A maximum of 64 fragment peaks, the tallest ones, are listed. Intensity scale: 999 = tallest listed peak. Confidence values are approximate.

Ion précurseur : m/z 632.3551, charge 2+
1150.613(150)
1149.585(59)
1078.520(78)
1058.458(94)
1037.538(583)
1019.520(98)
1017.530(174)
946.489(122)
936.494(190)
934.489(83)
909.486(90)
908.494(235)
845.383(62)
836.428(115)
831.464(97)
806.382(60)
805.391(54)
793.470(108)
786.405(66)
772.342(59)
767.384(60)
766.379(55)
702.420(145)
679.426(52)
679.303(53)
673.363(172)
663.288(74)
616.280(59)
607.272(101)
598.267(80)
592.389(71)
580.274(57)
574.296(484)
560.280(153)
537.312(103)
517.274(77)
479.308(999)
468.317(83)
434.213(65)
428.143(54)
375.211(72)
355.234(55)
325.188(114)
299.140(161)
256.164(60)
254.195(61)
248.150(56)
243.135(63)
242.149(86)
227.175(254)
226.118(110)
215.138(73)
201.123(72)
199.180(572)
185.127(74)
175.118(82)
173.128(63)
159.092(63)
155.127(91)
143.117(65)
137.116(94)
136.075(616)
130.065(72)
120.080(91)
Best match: ILEDNSIPQVK(+8.01)
ID confidence: 0.99
Next best: nothing close
Mods: a heavy SILAC label on K11 | Formula: C49[13C]6H94N12[15N]2O19 | Precursor error: -0.4 ppm | Explained intensity: 41% | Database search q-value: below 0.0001 | Protein: Pyruvate dehydrogenase E1 component subunit beta, mitochondrial (PDHB, P11177) | Location: 337-347 | Measured neutral mass: 1262.696 Da | Residues whose order the peaks leave open: P8-Q9
Fragment matches: [(155.127, "y1"), (254.195, "y2"), (479.308, "y4"), (592.389, "y5"), (679.426, "y6"), (793.470, "y7"), (908.494, "y8"), (1037.538, "y9"), (1150.613, "y10"), (227.175, "b2"), (137.116, "y1-18"), (1019.520, "y9-18"), (767.384, "b7-18"), (199.180, "a2"), (325.188, "internal PQV")]

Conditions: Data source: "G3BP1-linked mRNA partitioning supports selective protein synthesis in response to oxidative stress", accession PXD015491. The origin of the sample is Homo sapiens. Experimental condition: strain: PC-3; material: cells; extract: streptavidin pull-down of APEX-biotinylated proteins; silac mix: light empty-vector APEX control and heavy APEX-G3BP1. Cleavage enzyme: trypsin. Acquisition details: instrument Orbitrap Fusion Lumos, fragmentation HCD.